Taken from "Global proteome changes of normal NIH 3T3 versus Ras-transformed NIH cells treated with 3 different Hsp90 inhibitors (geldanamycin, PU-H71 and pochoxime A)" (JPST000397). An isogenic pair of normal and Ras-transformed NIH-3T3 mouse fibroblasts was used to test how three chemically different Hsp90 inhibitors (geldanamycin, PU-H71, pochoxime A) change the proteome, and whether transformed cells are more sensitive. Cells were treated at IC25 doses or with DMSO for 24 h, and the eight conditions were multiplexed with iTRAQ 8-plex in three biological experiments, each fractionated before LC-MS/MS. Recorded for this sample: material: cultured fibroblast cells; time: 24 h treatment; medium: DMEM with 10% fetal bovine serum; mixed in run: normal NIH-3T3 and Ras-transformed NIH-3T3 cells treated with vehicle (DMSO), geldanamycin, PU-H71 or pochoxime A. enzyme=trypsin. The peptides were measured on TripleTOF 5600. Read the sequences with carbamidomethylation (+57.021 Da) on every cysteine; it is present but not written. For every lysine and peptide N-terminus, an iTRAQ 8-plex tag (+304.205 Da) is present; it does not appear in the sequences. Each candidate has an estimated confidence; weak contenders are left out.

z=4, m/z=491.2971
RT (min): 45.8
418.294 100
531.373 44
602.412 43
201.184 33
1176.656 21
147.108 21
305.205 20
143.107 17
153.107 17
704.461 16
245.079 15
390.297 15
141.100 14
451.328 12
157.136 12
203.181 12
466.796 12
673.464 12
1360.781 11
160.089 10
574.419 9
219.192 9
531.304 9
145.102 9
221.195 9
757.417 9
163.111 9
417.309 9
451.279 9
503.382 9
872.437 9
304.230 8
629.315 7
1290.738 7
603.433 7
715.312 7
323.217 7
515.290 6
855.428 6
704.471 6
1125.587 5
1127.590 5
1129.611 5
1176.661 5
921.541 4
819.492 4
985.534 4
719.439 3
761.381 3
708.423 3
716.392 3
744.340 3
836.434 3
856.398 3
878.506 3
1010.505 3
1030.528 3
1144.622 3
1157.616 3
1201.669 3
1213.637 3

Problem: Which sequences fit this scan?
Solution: LLAAIDEIDRPK (secure, 99%)

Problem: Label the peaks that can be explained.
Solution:
- 704.47: y3
- 819.49: y4
- 466.80: y5++
- 1176.66: y7
- 1360.78: y9
- 418.29: b1
- 531.37: b2
- 602.41: b3
- 673.46: b4
- 390.30: a1
- 503.38: a2
- 574.42: a3
- 245.08: int DE

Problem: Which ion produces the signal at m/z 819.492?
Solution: m/z 819.492 is identified as y4, representing the last 4 residues (DRPK), charge 1+.